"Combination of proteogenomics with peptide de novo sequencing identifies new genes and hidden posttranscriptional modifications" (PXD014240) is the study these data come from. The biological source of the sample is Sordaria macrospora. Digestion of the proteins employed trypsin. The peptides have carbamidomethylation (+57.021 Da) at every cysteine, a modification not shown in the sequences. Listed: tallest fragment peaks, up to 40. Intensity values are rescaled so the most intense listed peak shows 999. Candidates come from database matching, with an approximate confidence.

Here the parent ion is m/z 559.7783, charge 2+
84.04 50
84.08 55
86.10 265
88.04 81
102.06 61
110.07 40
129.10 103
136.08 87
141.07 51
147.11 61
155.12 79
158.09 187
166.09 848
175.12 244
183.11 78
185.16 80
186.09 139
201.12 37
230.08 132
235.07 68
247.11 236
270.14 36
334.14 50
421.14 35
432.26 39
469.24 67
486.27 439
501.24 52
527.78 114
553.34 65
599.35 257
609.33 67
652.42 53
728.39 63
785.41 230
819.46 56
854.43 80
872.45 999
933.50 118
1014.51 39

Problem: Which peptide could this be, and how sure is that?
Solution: VM[Oxidation]SGELPVDR (99%)

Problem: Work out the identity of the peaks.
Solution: y1+ (175.12), y4+ (486.27), y5+ (599.35), y6+ (728.39), y7+ (785.41), y8+ (872.45), b2+ (247.11), b3+ (334.14), y1-NH3+ (158.09), y4-NH3+ (469.24), y8-H2O+ (854.43), y9-H2O++ (501.24), b2-CH4SO+ (183.11), b3-CH4SO+ (270.14), precursor-CH4SO++ (527.78), int M[Oxidation]S (235.07), int M[Oxidation]SGE (421.14), imm. E-H2O (84.04), imm. L/I (86.10), imm. D (88.04), imm. E (102.06)

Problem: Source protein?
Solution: Transcription elongation factor (SMACR_05797, A0A8S8ZIT1), residues 207 to 216.

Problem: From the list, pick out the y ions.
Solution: y1, y4, y5, y6, y7 and y8.

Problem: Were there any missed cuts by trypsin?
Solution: The peptide contains none.